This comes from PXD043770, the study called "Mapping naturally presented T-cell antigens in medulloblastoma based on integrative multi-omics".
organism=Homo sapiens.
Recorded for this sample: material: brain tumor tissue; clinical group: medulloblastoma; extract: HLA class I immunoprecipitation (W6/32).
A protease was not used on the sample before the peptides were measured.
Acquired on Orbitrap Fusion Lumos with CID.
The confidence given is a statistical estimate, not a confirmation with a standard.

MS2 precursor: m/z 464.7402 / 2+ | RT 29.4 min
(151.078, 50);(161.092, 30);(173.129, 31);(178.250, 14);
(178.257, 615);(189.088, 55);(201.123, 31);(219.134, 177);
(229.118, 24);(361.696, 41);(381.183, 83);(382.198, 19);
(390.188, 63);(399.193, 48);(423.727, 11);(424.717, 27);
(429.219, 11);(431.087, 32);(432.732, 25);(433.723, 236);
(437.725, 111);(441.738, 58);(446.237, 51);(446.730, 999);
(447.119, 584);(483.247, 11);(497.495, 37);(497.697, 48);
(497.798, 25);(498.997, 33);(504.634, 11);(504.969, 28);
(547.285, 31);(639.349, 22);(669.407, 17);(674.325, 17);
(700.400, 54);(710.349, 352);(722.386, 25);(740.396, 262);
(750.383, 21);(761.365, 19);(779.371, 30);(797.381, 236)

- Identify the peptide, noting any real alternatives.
  1) TSTRTYSL [almost certain]

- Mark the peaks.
  y2 +SL = 219.134, y3 +Y = 382.198, y4 +T = 483.247, y5 +R = 639.349, y6 +T = 740.396, b2 +TS = 189.088, b4 +TR = 446.237, b5 +T = 547.285, b6 +Y = 710.349, b7 +S = 797.381, b7^2 = 399.193, y2-H2O = 201.123, y6-H2O = 722.386, y6-H2O^2 = 361.696, b7-H2O = 779.371, b7-H2O^2 = 390.188, a2 = 161.092

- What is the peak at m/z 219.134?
  At m/z 219.134: y2, corresponding to the last 2 residues (SL), charge 1+.

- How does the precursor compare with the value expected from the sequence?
  Calc. m/z 464.7404, error -0.3 ppm.

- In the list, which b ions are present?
  b2, b4, b5, b6 and b7.